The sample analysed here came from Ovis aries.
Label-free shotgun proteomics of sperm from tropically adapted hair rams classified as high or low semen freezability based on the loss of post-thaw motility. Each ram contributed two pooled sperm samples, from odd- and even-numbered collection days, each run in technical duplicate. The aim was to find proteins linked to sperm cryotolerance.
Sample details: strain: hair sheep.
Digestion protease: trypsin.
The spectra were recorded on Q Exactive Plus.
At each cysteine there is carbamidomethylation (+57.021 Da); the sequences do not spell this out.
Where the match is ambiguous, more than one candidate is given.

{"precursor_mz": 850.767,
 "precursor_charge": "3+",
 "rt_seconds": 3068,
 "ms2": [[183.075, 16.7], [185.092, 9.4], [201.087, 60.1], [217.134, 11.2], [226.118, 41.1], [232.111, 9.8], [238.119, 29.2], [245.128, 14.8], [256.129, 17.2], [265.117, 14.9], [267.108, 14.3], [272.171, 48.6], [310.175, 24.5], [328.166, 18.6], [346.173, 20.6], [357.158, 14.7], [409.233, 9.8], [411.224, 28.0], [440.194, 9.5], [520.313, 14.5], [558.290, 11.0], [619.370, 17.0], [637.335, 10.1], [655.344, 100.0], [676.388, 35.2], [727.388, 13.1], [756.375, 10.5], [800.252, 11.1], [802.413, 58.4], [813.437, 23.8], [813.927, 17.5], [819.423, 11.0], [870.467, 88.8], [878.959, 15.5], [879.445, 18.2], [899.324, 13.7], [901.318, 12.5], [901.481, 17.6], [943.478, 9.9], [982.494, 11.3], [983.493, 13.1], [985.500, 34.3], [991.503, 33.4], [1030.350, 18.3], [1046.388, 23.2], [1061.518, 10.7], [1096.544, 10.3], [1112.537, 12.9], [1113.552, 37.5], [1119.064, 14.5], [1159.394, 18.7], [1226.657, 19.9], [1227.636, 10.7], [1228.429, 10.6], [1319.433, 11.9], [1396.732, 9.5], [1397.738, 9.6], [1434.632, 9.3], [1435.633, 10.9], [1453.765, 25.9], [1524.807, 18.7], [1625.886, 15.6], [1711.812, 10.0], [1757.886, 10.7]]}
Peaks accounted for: 870.467 is y8 | 201.087 is b2 | 272.171 is y2 | 226.118 is internal PQ | 1113.552 is y10 | 676.388 is y6 | 985.500 is y9 | 991.503 is y19++ | 238.119 is internal PSA-H2O | 411.224 is b4 | 1453.765 is y14 | 813.437 is y7 | 1226.657 is y11 | 1524.807 is y15 | 256.129 is internal PSA | 619.370 is y5 | 183.075 is b2-H2O | 878.959 is y17++ | 357.158 is internal PQM | 1119.064 is y22++ | 727.388 is y14++ | 982.494 is y19-H2O++ | 1061.518 is y21-H2O++ | 1096.544 is y10-NH3 | 409.233 is y3 | 1397.738 is y13 M+1 | 1396.732 is y13 | 185.092 is internal PS
Potential peptides: {"EAIPSAPQMTAGGLIQN[+0.9840]GHGPLHPR": 0.99}
PTMs: deamidation on N17 | Monoisotopic mass: 2549.2809 Da | Backbone bonds with an ion: 17 of 24 | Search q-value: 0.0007 | Protein match: Uncharacterized protein (IQCN, A0AC11ESG5) | Residues: 2982-3006 | Observed mass: 2549.279 Da | Residues the ladder does not order: E1-A2, S5-A6, P7-Q8, M9-T10, G13-L14, P21-L22, P24-R25